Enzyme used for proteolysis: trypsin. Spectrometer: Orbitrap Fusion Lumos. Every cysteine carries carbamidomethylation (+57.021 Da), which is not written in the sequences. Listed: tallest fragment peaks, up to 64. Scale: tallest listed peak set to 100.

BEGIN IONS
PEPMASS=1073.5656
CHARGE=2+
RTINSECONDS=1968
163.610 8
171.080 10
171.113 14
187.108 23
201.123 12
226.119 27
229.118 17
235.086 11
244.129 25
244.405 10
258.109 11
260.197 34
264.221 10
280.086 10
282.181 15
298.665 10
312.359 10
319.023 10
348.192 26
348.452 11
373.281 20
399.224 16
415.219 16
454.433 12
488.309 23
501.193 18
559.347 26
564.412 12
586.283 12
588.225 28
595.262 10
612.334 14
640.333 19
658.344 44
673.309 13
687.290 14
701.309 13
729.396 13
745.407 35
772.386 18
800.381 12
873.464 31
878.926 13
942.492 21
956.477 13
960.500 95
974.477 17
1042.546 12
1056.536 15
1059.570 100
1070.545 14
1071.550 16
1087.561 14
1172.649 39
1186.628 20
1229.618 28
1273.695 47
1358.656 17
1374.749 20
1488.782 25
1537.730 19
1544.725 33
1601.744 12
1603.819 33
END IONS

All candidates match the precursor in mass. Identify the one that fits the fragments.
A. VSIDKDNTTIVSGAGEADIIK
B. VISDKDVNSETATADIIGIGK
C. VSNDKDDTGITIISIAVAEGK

Select A (VSIDKDNTTIVSGAGEADIIK). Matches (b and y ions) = 20 for A, 4 for B and 1 for C.

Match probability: 0.99
Fragment matches: 187.108 b2, 201.123 int. SI, 229.118 int. ID, 244.129 int. DK, 258.109 int. AGE, 260.197 y2, 282.181 b3-H2O, 373.281 y3, 415.219 b4, 488.309 y4, 559.347 y5, 640.333 b6-H2O, 658.344 b6, 745.407 y7, 772.386 b7, 873.464 y9, 878.926 b18-NH3++, 942.492 y10-H2O, 956.477 b9-H2O, 960.500 y10, 974.477 b9, 1042.546 y11-NH3, 1059.570 y11, 1070.545 b10-NH3, 1071.550 b10-NH3 13C, 1087.561 b10, 1172.649 y12, 1186.628 b11, 1273.695 y13, 1374.749 y14, 1488.782 y15, 1603.819 y16